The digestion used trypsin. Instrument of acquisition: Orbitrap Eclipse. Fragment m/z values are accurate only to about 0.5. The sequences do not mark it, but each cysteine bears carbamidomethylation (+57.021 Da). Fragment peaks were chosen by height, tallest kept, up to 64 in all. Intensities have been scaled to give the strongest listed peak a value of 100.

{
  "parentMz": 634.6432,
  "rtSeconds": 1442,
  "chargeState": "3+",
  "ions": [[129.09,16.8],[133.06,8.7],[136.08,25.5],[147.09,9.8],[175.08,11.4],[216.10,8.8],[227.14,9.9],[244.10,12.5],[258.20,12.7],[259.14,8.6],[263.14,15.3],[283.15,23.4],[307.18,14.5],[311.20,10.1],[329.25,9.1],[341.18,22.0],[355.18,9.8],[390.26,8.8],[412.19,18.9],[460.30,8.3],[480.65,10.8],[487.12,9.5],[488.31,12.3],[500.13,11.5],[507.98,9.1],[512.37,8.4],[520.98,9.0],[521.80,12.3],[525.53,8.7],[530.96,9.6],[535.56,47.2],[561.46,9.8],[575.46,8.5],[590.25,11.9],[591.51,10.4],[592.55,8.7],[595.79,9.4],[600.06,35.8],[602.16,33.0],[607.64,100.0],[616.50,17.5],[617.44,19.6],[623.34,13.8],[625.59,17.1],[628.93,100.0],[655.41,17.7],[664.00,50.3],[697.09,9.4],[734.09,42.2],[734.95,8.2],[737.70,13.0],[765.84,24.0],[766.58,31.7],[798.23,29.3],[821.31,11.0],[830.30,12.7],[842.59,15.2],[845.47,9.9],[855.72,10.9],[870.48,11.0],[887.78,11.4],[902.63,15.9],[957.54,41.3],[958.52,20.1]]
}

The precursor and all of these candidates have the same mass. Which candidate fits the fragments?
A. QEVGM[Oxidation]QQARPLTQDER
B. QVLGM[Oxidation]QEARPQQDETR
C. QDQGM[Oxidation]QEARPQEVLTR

QDQGM[Oxidation]QEARPQEVLTR, choice C. b and y ions that find a matching peak: 6 for A, 3 for B and 14 for C.

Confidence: 0.99
Fragment annotation: y1 at 175.08; a2 at 216.10; b2 at 244.10; y2-H2O at 258.20; b4-NH3 at 412.19; y4 at 488.31; y8 2+ at 500.13; b9 2+ at 530.96; y9 2+ at 535.56; y10 2+ at 600.06; y5 at 617.44; parent-H2O 3+ at 628.93; y11 2+ at 664.00; y12 2+ at 737.70; y13 2+ at 765.84; y14 2+ at 830.30; y7 at 842.59; y15 2+ at 887.78